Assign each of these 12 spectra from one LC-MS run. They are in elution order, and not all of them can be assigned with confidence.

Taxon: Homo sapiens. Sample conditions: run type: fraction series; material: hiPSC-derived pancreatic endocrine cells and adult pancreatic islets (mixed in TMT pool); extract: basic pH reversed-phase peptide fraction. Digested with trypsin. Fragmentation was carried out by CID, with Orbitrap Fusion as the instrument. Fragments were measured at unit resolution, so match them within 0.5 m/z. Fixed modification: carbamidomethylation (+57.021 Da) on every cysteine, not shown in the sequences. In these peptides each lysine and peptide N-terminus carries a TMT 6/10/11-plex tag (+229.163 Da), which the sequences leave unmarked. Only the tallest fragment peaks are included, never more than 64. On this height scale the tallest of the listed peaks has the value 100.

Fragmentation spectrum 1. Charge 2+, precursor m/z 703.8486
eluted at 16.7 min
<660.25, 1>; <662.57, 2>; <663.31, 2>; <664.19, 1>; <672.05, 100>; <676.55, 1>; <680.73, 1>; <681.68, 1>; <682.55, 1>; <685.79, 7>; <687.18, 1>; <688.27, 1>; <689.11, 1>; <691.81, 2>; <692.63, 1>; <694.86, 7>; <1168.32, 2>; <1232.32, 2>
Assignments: 1232.32 [b9] | 694.86 [parent-H2O++]
Hits:
#1 LENM(ox)NAQADR: 0.60
#2 something unlisted: 0.40

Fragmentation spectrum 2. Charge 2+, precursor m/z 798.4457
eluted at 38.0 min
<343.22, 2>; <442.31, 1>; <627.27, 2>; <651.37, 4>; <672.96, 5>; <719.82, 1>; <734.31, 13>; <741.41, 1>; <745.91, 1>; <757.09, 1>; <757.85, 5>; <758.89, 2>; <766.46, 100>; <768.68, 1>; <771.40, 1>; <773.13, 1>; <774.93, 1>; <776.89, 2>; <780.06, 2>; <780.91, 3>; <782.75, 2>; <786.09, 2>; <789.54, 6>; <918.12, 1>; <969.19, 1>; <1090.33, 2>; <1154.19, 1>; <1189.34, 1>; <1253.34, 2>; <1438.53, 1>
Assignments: 343.22 [b1 +I] | 789.54 [parent-H2O++]
Hits:
#1 IVGQNSGTSM(ox)K: 0.90

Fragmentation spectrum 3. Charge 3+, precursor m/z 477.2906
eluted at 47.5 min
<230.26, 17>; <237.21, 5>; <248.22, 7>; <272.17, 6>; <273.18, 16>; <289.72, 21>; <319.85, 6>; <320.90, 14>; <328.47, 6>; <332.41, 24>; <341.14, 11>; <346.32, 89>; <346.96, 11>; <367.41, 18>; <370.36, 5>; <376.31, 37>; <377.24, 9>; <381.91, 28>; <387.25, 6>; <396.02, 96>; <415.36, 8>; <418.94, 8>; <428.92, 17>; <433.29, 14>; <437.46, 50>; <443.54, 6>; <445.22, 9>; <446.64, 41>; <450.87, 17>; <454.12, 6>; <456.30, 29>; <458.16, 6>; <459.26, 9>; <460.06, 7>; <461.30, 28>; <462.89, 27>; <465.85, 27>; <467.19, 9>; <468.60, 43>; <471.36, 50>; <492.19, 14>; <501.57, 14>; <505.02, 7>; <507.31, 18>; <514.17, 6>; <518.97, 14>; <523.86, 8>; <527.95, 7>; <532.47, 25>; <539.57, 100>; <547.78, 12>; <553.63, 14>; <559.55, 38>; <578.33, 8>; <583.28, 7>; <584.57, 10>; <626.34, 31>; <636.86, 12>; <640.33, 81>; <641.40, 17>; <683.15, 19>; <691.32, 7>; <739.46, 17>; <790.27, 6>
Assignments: 376.31 [y1 +K] | 539.57 [y2 +Y] | 640.33 [y3 +T] | 320.90 [y3++] | 739.46 [y4 +V] | 370.36 [y4++] | 532.47 [y7++ +PNI] | 367.41 [b1 +H] | 578.33 [b3 +PN] | 289.72 [b3++] | 691.32 [b4 +I] | 346.32 [b4++] | 396.02 [b5++ +V] | 446.64 [b6++ +T] | 527.95 [b7++ +Y] | 437.46 [b6-H2O++] | 471.36 [parent-H2O+++] | 377.24 [y1 M+1] | 641.40 [y3 M+1]
Hits:
#1 HPNIVTYK: 0.99

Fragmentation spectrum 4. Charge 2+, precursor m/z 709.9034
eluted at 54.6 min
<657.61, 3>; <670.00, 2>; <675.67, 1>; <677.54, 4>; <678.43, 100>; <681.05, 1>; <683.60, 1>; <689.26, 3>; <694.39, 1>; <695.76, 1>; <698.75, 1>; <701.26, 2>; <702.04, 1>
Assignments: no ion series assigned
Hits:
#1 LQSQVLQAM(ox)R: 0.60
#2 something unlisted: 0.40

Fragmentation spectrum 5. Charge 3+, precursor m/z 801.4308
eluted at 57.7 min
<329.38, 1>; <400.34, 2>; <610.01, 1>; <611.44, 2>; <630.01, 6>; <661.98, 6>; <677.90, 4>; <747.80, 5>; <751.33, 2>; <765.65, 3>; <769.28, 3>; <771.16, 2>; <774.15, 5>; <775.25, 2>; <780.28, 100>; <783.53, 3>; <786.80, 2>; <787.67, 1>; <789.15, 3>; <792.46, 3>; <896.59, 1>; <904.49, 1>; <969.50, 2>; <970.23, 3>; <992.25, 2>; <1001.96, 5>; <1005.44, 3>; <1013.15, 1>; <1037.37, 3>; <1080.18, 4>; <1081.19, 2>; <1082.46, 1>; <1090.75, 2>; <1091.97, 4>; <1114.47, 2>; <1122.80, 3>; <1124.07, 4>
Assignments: 661.98 [y9++] | 1001.96 [y16++] | 1114.47 [b17++] | 792.46 [b6-NH3]
Hits:
#1 VAPNPTGVDSAM(ox)KEEVQR: 0.90

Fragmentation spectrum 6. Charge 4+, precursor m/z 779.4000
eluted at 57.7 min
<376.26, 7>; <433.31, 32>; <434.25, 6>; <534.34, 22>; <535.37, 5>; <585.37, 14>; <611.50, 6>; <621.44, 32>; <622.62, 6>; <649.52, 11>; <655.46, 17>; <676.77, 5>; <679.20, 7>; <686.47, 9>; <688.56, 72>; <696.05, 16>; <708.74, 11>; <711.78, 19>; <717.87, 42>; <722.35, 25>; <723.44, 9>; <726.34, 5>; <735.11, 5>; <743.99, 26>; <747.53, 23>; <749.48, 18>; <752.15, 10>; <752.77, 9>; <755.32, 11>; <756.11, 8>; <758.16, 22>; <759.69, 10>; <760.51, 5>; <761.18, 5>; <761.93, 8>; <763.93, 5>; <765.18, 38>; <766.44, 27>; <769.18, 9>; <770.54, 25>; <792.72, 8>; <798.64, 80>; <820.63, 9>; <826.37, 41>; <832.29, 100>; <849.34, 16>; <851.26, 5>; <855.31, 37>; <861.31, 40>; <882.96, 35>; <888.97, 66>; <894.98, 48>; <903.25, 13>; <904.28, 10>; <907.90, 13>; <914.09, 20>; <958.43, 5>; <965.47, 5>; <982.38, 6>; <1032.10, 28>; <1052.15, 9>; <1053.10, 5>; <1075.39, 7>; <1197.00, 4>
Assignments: 376.26 [y1 +K] | 433.31 [y2 +G] | 534.34 [y3 +T] | 621.44 [y4 +S] | 722.35 [y5 +T] | 965.47 [y7 +NE] | 676.77 [y11++] | 982.38 [b12++] | 655.46 [b12+++] | 1032.10 [b13++ +V] | 688.56 [b13+++] | 1197.00 [b16++ +SNE] | 798.64 [b16+++] | 832.29 [b17+++ +T] | 861.31 [b18+++ +S] | 894.98 [b19+++ +T] | 914.09 [b20+++ +G] | 434.25 [y2 M+1] | 535.37 [y3 M+1] | 622.62 [y4 M+1] | 723.44 [y5 M+1]
Hits:
#1 KM(ox)SEHYWTPQSNVSNETSTGK: 0.98

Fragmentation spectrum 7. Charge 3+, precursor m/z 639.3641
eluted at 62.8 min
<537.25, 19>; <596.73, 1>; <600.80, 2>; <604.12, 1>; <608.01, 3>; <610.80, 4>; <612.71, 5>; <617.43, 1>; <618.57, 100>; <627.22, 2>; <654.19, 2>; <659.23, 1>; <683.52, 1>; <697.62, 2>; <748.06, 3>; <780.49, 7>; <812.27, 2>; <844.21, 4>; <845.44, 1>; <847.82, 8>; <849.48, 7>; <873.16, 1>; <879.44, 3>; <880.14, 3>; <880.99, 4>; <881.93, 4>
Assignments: 537.25 [b5++]
Hits:
#1 QLEKDFSSM(ox)K: 0.90

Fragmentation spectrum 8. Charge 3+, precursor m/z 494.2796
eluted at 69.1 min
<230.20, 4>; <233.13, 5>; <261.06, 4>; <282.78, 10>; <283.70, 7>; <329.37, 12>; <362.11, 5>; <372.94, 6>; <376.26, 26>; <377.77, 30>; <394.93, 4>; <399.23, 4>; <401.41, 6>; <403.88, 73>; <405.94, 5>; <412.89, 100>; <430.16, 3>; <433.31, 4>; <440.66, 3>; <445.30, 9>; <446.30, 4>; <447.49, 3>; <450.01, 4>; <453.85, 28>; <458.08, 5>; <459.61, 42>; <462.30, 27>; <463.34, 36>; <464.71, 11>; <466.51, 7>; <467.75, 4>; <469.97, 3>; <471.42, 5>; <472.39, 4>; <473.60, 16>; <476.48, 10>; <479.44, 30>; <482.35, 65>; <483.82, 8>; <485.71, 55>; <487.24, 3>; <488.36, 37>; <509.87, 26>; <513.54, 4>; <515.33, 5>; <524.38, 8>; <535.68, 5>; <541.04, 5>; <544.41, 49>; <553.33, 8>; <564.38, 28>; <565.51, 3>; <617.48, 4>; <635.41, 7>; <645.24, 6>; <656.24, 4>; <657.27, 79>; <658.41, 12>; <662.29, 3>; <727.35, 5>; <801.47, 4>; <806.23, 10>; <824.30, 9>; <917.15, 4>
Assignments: 376.26 [y1 +K] | 463.34 [y2 +S] | 564.38 [y3 +T] | 282.78 [y3++] | 727.35 [y4 +Y] | 824.30 [y5 +P] | 412.89 [y5++] | 657.27 [b4] | 329.37 [b4++] | 377.77 [b5++ +P] | 459.61 [b6++ +Y] | 509.87 [b7++ +T] | 445.30 [y2-H2O] | 544.41 [b3 or b8-H2O++] | 488.36 [parent-H2O+++] | 565.51 [y3 M+1] | 658.41 [b4 M+1]
Hits:
#1 GPCLPYTSK: 0.99

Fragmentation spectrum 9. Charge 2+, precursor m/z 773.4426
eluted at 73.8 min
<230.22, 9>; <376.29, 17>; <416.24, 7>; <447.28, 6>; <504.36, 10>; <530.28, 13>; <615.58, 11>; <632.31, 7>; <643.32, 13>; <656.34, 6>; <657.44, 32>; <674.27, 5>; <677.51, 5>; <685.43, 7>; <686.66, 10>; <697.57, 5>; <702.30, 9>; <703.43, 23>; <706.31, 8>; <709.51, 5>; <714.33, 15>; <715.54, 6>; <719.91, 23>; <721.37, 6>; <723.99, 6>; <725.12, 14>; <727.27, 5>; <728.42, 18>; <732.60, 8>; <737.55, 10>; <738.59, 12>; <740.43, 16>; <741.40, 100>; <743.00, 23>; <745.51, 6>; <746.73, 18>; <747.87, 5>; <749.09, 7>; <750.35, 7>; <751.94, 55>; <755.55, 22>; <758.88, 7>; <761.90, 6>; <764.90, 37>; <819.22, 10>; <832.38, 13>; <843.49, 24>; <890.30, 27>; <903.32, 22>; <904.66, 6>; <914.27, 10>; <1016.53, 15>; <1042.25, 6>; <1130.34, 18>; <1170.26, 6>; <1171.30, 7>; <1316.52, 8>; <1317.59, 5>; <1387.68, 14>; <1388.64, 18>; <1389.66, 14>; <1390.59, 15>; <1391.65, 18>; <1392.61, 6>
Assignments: 376.29 [y1 +K] | 504.36 [y2 +Q] | 632.31 [y3 +Q] | 703.43 [y4 +A] | 832.38 [y5 +E] | 903.32 [y6 +A] | 1016.53 [y7 +L] | 1130.34 [y8 +N] | 416.24 [b1 +W] | 530.28 [b2 +N] | 643.32 [b3 +L] | 714.33 [b4 +A] | 843.49 [b5 +E] | 914.27 [b6 +A] | 685.43 [y4-H2O]
Hits:
#1 WNLAEAQQK: 0.99

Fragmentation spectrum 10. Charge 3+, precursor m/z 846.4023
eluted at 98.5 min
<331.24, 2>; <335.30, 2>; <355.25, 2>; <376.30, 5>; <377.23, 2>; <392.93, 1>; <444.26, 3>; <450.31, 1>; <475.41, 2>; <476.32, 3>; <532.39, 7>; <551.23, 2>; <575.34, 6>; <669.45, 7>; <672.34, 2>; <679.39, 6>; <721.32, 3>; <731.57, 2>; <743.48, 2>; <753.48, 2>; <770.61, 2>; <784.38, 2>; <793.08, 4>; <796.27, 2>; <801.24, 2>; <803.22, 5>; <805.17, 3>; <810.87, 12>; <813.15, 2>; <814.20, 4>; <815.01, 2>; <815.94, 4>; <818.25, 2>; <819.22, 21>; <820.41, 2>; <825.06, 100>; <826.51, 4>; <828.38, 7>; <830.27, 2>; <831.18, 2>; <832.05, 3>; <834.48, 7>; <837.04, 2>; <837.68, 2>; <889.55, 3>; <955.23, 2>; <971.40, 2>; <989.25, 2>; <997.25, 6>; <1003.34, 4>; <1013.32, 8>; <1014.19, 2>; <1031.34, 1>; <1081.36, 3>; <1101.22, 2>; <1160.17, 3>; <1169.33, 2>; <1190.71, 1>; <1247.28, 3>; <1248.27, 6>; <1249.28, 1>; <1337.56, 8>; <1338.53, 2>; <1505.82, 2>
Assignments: 376.30 [y1 +K] | 532.39 [y3 +GV] | 669.45 [y4 +H] | 335.30 [y4++] | 784.38 [y5 +D] | 551.23 [y8++ +SDD] | 721.32 [b4] | 834.48 [b5 +L] | 1003.34 [b14++] | 753.48 [b10-H2O++] | 810.87 [b11-H2O++] | 377.23 [y1 M+1]
Hits:
#1 ETFNLYYM(ox)ESDDDHGVK: 0.99

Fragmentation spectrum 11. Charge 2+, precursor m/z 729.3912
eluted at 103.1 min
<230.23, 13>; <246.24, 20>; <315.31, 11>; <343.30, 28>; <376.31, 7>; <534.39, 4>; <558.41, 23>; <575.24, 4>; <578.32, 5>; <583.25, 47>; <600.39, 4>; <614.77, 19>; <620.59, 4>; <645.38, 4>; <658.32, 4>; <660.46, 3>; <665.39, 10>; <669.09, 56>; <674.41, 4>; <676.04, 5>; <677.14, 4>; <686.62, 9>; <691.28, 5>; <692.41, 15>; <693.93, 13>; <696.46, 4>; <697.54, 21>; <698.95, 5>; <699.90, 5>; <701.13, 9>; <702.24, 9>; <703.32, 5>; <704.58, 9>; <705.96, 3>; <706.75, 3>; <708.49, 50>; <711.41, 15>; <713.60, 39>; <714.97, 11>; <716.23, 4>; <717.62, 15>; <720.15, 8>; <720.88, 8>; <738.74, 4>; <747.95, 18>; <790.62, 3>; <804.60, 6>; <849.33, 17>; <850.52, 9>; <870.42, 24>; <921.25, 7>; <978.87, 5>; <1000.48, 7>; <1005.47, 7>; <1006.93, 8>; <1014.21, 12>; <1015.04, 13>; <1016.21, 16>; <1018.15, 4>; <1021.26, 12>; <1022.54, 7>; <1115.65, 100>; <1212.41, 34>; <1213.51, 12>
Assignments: 246.24 [y2 +AR] | 1115.65 [y9] | 558.41 [y9++] | 343.30 [b1 +I] | 1212.41 [b8] | 315.31 [a1] | 1213.51 [b8 M+1]
Hits:
#1 IPPNWYPDAR: 0.90

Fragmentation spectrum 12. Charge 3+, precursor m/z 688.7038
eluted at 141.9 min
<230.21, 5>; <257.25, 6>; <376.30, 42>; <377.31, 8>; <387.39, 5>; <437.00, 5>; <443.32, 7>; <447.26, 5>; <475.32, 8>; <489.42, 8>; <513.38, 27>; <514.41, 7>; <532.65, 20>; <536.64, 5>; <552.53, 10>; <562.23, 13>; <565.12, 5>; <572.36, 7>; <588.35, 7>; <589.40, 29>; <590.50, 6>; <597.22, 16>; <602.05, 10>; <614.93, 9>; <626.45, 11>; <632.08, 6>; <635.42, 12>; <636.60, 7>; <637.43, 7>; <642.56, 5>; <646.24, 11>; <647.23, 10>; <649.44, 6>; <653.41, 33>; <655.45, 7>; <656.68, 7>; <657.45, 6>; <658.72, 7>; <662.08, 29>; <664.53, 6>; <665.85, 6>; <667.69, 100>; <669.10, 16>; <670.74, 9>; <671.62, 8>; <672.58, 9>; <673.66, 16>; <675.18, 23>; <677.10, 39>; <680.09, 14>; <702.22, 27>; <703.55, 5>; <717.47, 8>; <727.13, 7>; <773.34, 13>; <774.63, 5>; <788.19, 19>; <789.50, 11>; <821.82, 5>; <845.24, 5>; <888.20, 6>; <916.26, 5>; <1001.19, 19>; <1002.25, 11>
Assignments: 376.30 [y1 +K] | 513.38 [y2 +H] | 257.25 [y2++] | 626.45 [y3 +I] | 387.39 [y4++ +F] | 632.08 [y8++] | 443.32 [b2 +VN] | 655.45 [b4 +PD] | 646.24 [b9++] | 377.31 [y1 M+1] | 514.41 [y2 M+1]
Hits:
#1 VNPDM(ox)NFEVFIHK: 0.90